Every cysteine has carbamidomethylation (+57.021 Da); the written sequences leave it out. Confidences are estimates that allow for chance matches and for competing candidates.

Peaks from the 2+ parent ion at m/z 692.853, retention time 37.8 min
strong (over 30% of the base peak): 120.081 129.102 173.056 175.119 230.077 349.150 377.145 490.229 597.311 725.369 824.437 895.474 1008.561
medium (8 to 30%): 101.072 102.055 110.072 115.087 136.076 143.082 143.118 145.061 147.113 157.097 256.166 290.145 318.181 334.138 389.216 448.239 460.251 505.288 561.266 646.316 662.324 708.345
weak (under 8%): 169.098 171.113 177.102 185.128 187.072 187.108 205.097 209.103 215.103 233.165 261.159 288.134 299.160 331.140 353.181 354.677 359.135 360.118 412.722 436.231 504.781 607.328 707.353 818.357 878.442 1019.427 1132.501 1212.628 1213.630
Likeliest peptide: [Carbamyl]-EGFLAVQHAVDR
Confidence in the match: 99%
Explained intensity: 81%
Bond coverage: 11 of 11
Order not shown by the fragments: none
Peak assignments: 175.12 is y1; 290.15 is y2; 389.22 is y3; 460.25 is y4; 597.31 is y5; 725.37 is y6; 824.44 is y7; 412.72 is y7^2+; 895.47 is y8; 448.24 is y8^2+; 1008.56 is y9; 504.78 is y9^2+; 173.06 is b1; 230.08 is b2; 377.15 is b3; 490.23 is b4; 561.27 is b5; 707.35 is y6-H2O; 708.35 is y6-NH3; 354.68 is y6-NH3^2+; 878.44 is y8-NH3; 359.14 is b3-H2O; 145.06 is a1; 349.15 is a3; 143.12 is internal-AV-CO; 171.11 is internal-AV; 177.10 is internal-GF-CO; 185.13 is internal-LA; 187.11 is internal-VD-CO; 205.10 is internal-GF; 209.10 is internal-HA; 215.10 is internal-VD; 233.17 is internal-FL-CO; 261.16 is internal-FL; 318.18 is internal-GFL; 436.23 is internal-AVQH; 101.07 is Q immonium; 102.06 is E immonium; 110.07 is H immonium; 120.08 is F immonium; 505.29 is y9^2+ M+1

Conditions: Biological source: Homo sapiens. The sample: material: lung tissue; clinical group: adjacent non-tumor lung; method: label-free LC-MS/MS, Q Exactive, basic reversed-phase fractionation; fraction: bRPLC fraction 12. Proteins were subjected to digestion with trypsin. Fragmented using HCD.